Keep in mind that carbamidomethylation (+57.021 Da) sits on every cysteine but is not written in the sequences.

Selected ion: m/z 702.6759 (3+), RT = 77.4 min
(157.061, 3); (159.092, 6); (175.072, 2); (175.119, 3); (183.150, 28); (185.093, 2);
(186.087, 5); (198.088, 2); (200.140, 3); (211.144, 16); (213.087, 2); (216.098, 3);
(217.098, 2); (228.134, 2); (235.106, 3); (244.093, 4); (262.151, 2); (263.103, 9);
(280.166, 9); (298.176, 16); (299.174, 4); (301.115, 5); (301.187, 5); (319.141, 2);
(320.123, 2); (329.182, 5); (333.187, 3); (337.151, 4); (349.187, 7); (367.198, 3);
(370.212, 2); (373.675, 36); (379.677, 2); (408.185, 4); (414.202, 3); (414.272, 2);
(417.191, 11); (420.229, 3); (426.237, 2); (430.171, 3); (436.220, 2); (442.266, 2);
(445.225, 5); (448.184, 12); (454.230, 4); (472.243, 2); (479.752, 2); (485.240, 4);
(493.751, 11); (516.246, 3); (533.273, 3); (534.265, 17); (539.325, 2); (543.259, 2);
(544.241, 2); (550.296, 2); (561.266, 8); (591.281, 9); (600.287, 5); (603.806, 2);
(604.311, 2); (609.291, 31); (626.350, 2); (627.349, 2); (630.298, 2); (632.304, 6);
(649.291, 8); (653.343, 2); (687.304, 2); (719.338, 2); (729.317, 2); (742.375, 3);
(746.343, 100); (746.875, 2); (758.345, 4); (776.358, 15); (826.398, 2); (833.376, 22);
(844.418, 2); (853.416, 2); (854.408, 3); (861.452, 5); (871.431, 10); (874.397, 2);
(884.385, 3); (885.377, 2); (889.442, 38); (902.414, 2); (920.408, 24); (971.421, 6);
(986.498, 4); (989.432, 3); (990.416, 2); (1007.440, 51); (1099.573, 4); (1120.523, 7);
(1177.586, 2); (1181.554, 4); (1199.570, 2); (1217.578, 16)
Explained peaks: 157.061 -> internal SS-H2O | 175.072 -> internal SS | 175.119 -> y(1) | 183.150 -> internal LP-CO | 185.093 -> internal SP | 186.087 -> internal GQ | 198.088 -> internal ASG-H2O | 211.144 -> internal LP | 213.087 -> internal PD | 216.098 -> internal ASG | 235.106 -> a(2) | 262.151 -> y(2) | 263.103 -> b(2) | 280.166 -> internal PIS-H2O | 298.176 -> internal PIS | 301.115 -> internal DGQ | 320.123 -> b(3) | 329.182 -> internal IASG | 333.187 -> y(3) | 370.212 -> internal GQIA | 373.675 -> y(7)++ | 408.185 -> y(8)-H2O++ | 414.202 -> internal DGQI | 417.191 -> y(8)++ | 430.171 -> b(4)-H2O | 448.184 -> b(4) | 472.243 -> internal PISSS | 533.273 -> a(5) | 534.265 -> y(5) | 543.259 -> b(5)-H2O | 544.241 -> b(5)-NH3 | 561.266 -> b(5) | 600.287 -> y(12)-H2O++ | 604.311 -> a(6) | 609.291 -> y(12)++ | 632.304 -> b(6) | 649.291 -> y(6) | 719.338 -> b(7) | 729.317 -> y(7)-NH3 | 746.343 -> y(7) | 758.345 -> b(8)-H2O | 776.358 -> b(8) | 833.376 -> y(8) | 861.452 -> a(9) | 871.431 -> b(9)-H2O | 889.442 -> b(9) | 920.408 -> y(9) | 986.498 -> b(10) | 989.432 -> y(10)-H2O | 990.416 -> y(10)-NH3 | 1007.440 -> y(10) | 1099.573 -> b(11) | 1120.523 -> y(11) | 1199.570 -> y(12)-H2O | 1217.578 -> y(12)
Call: FDGQIASGLPISSSPDNSASR
Conf.: 99%
Calculated mass: 2105.0025 Da | Mass error: +1.6 ppm | Backbone bonds with an ion: 18 of 20 | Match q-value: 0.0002 | Neutral mass: 2105.006 Da

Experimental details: Species in the dataset: Caenorhabditis briggsae and Pristionchus pacificus. The sample: material: whole animals (gravid adults); genotype: wild type; treatment: IgG control (rabbit IgG); time: adult; extract: immunoprecipitation. Protease for the digest: trypsin. These are HCD spectra acquired on Q Exactive Plus.